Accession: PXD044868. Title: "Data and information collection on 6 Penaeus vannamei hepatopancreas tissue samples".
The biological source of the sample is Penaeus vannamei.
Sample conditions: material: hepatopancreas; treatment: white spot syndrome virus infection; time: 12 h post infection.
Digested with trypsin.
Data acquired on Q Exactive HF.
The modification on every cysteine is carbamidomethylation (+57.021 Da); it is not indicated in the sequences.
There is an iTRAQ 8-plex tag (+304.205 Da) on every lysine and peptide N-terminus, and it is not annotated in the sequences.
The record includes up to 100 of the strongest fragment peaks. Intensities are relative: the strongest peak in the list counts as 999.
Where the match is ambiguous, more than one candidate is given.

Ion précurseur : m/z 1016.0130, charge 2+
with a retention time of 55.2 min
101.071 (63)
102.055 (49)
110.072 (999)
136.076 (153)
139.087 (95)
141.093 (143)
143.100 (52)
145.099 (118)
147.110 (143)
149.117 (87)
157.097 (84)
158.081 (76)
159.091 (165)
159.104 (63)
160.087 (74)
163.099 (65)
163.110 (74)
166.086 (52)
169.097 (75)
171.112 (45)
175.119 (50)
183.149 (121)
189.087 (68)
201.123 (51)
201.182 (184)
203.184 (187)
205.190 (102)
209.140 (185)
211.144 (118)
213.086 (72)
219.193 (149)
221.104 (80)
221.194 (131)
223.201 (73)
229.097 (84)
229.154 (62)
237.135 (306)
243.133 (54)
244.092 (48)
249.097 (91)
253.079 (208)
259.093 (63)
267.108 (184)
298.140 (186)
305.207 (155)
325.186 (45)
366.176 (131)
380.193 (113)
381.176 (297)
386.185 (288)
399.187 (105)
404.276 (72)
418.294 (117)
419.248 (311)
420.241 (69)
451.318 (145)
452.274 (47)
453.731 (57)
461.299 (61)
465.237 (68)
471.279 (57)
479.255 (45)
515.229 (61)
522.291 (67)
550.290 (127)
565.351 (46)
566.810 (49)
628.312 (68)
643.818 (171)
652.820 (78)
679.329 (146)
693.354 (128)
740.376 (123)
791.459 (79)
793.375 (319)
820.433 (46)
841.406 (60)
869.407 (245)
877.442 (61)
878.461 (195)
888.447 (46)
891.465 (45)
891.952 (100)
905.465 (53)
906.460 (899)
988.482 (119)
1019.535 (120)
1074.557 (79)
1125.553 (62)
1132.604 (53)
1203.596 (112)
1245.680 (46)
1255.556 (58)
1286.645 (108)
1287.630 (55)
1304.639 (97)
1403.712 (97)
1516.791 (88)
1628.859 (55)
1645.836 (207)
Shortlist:
* NMENLPAETVLEHVM (almost certain)
Modified residues: only the fixed ones
Monoisotopic mass: 2030.0120 Da
Precursor mass error: -0.2 ppm
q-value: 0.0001
Measured neutral mass: 2030.011 Da
Cleavage: one end was not made by the enzyme
Stretches of unproven order: P6-A7, V14-M15
Peak annotations:
102.06,immonium E
110.07,immonium H
298.14,int(PAE)
325.19,int(NLP)
366.18,int(EHV)
380.19,int(LEH)
386.19,y3
399.19,int(PAET)
419.25,b1
515.23,y4
522.29,a2
550.29,b2
628.31,y5
679.33,b3
793.38,b4
878.46,a5
888.45,b5-18
891.95,b13^2
906.46,b5
1074.56,b7
1125.55,y10
1203.60,b8
1286.65,b9-18
1287.63,b9-17
1304.64,b9
1403.71,b10
1516.79,b11
1645.84,b12